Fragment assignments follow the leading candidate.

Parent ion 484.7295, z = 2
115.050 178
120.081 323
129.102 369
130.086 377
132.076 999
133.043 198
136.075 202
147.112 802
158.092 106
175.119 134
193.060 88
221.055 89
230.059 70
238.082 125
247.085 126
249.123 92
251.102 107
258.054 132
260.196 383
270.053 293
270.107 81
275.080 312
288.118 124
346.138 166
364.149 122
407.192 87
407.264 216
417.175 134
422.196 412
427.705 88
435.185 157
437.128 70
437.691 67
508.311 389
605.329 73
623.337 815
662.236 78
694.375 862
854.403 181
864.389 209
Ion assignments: 147.112 y1, 260.196 y2, 407.264 y3, 508.311 y4, 623.337 y5, 694.375 y6, 854.403 y7, 427.705 y7(2+), 275.080 b2, 129.102 y1-H2O, 130.086 y1-NH3, 605.329 y5-H2O, 258.054 b2-NH3, 247.085 a2, 249.123 internal TF, 270.107 internal ADT-H2O, 288.118 internal ADT, 346.138 internal DTF-H2O, 364.149 internal DTF, 435.185 internal ADTF, 120.081 imm. F, 133.043 imm. C(cam)
Peptide candidates:
#1 NC[+57.0215]ADTFIK | 99%
Formula: C41H65N11O14S | Theoretical neutral mass: 967.4433 Da | Mass error: +1.2 ppm | Bond coverage: 7 of 7 | Protein: Sorting nexin (LOC116301225, A0A6P8IHR3) | Stretches of unproven order: none

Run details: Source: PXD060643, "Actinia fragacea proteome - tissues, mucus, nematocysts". Sampled organism(s): Actinia fragacea. Experimental condition: material: nematocysts; extract: SDT buffer protein extract, trypsin digest. Digestion protease: trypsin. What were the spectra measured on? Q Exactive HF.